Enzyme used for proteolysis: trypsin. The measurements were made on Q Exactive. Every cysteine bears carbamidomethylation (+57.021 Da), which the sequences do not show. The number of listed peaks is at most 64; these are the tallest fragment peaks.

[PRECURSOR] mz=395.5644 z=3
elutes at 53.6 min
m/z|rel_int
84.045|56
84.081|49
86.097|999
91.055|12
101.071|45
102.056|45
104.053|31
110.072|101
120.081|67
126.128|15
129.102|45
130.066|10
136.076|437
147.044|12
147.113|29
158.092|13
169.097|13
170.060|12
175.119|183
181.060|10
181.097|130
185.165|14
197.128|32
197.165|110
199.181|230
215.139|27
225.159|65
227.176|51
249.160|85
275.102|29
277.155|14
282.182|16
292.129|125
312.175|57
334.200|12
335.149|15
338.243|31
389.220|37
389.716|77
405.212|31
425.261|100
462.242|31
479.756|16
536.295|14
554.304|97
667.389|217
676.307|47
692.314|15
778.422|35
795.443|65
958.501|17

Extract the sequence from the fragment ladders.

The precursor has m/z 395.5644 and charge 3+, which gives a neutral mass of 1183.671 Da.

y series read C-terminus first; origin at water plus a proton (19.018):
y1 175.119: +156.101 = R
y2 312.175: +137.056 = H
y3 425.261: +113.086 = L/I
y4 554.304: +129.043 = E
y5 667.389: +113.085 = L/I
y6 795.443: +128.054 = Q
y7 958.501: +163.058 = Y
Mass difference, last y ion to MH+: 226.18 = a gap consistent with L/I + L/I

These singly charged ions give only part of the sequence: {226.18}YQLELHR. L = Leu or Ile.

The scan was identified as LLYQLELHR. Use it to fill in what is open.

226.18: LL, 226.168 by calculation
Its calculated mass is 1183.671 Da, and the precursor gives 1183.671.

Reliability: high
Ions assigned: 175.12 y1, 312.18 y2, 425.26 y3, 554.30 y4, 667.39 y5, 334.20 y5++, 795.44 y6, 958.50 y7, 479.76 y7++, 536.30 y8++, 227.18 b2, 158.09 y1-NH3, 778.42 y6-NH3, 389.22 y6-H2O++, 389.72 y6-NH3++, 199.18 a2, 249.16 int. LY-CO, 277.16 int. LY, 292.13 int. YQ, 405.21 int. LYQ, 84.05 imm. E-H2O, 86.10 imm. L/I, 101.07 imm. Q, 102.06 imm. E, 110.07 imm. H, 136.08 imm. Y